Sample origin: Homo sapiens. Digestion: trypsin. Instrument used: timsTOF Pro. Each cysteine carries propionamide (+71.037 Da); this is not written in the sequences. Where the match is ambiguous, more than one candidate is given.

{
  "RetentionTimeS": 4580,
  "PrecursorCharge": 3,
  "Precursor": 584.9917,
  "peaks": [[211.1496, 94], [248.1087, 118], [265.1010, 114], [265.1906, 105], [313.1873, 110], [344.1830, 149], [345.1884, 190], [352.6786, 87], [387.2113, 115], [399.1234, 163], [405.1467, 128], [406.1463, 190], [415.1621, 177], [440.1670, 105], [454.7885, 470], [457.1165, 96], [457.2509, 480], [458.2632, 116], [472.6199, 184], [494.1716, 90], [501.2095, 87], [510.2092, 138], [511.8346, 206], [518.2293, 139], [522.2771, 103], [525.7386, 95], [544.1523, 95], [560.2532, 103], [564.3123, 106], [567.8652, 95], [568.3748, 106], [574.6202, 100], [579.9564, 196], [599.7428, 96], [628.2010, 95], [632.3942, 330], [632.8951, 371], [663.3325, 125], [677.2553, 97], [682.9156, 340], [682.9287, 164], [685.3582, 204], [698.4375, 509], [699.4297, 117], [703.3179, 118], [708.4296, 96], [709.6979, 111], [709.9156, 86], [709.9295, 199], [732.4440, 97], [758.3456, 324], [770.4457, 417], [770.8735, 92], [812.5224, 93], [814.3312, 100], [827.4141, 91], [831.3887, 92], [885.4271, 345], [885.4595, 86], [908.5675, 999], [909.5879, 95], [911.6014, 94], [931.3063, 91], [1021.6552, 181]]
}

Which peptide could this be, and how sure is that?
DVCTELLPLIKPQGR
Posterior probability: 99%

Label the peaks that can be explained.
mz,ion
908.5675,y8
698.4375,y6
457.2509,y4
454.7885,y8^2+
632.8951,y11^2+ iso1
682.9156,y12^2+
632.3942,y11^2+
1021.6552,y9
344.1830,internal-TEL
518.2293,internal-CTEL
405.1467,internal-CTE
567.8652,y10^2+

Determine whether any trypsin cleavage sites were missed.
None were missed.

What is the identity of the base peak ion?
The signal at m/z 908.5675 corresponds to y8, namely the last 8 residues (PLIKPQGR), charge 1+.

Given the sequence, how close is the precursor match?
That is an error of -4.1 ppm, since the calculated m/z is 584.9941.